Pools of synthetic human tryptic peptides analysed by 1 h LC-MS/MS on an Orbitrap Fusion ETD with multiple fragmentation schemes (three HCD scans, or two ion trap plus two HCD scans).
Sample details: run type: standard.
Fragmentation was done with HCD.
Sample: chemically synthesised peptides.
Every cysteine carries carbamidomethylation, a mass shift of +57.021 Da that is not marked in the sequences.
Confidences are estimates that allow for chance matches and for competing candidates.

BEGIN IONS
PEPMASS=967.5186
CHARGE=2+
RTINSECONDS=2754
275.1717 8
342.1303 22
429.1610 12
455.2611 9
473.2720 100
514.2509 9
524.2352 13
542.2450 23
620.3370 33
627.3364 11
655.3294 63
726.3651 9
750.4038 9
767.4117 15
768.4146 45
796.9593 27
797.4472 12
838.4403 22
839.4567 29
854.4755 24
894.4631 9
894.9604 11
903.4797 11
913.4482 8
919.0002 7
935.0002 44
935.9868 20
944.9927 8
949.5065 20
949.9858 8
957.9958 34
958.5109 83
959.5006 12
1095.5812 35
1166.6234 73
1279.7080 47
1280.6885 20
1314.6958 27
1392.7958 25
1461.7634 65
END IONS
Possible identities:
1. PEDSLLIAKEAFFPTQK	99%
Modifications: none; Elemental formula: C90H140N20O27; Theoretical neutral mass: 1933.0197 Da; Mass error: +1.5 ppm; Bonds covered: 14 of 16
Assigned peaks:
y2+: 275.1717
y4+: 473.2720
y5+: 620.3370
y6+: 767.4117
y7+: 838.4403
y9+: 1095.5812
y10+: 1166.6234
y11+: 1279.7080
y12+: 1392.7958
y14++: 796.9593
y15++: 854.4755
y16++: 919.0002
b3+: 342.1303
b4+: 429.1610
b5+: 542.2450
b6+: 655.3294
b7+: 768.4146
b8+: 839.4567
b12+: 1314.6958
b13+: 1461.7634
b16++: 894.4631
y4-H2O+: 455.2611
b5-H2O+: 524.2352
b7-H2O+: 750.4038
a5+: 514.2509
a6+: 627.3364
precursor-H2O++: 958.5109
b16++ M+1: 894.9604